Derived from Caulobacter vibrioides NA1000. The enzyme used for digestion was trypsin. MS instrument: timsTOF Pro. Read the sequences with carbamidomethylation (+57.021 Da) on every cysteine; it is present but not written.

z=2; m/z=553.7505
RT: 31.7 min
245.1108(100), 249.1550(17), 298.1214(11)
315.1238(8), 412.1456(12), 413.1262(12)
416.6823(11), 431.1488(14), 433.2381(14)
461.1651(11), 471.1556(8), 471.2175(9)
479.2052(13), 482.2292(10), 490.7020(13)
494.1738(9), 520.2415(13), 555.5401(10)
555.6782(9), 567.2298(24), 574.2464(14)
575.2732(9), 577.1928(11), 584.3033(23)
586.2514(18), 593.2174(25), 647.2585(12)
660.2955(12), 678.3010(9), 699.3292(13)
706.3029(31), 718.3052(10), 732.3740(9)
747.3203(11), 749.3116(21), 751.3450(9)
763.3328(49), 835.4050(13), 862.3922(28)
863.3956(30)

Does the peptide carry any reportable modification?
No modifications to list.

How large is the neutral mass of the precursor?
1105.486 Da. Working: subtract the proton mass 1.00728 from the m/z, then multiply by 2.

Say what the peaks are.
{"y2": 245.1108, "b3": 315.1238, "b5": 593.2174, "b6": 706.3029, "b7": 763.3328, "b8": 862.3922, "b4-H2O": 412.1456, "b4-NH3": 413.1262, "b8 13C": 863.3956}

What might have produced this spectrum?
DQADYIGVPE [98%]